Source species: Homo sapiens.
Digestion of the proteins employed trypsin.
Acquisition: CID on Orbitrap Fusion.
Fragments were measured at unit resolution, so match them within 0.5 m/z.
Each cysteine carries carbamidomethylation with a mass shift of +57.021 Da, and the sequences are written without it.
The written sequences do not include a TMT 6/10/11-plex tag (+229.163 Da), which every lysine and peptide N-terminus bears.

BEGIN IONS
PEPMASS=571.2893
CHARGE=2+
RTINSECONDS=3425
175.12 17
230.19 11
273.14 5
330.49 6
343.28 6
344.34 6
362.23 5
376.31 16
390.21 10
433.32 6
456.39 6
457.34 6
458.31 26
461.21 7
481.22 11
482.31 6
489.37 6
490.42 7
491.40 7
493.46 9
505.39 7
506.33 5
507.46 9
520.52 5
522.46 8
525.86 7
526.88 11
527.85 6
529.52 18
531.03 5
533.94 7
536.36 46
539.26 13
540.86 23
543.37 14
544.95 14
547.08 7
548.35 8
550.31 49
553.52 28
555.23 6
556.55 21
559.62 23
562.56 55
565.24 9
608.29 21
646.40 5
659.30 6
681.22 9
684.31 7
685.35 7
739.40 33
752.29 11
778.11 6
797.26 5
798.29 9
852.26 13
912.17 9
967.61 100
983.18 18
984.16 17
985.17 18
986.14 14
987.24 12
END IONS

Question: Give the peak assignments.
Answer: y1 175.12, y5 681.22, y6 752.29, b1 390.21, b2 461.21, b3 608.29, b4 739.40, b5 852.26, b6 967.61, y2-NH3 273.14, a1 362.23, a2 433.32, precursor-H2O 2+ 562.56

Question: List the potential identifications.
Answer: CAFMLDR (confidence 99%)

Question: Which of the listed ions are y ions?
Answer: y1, y5 and y6.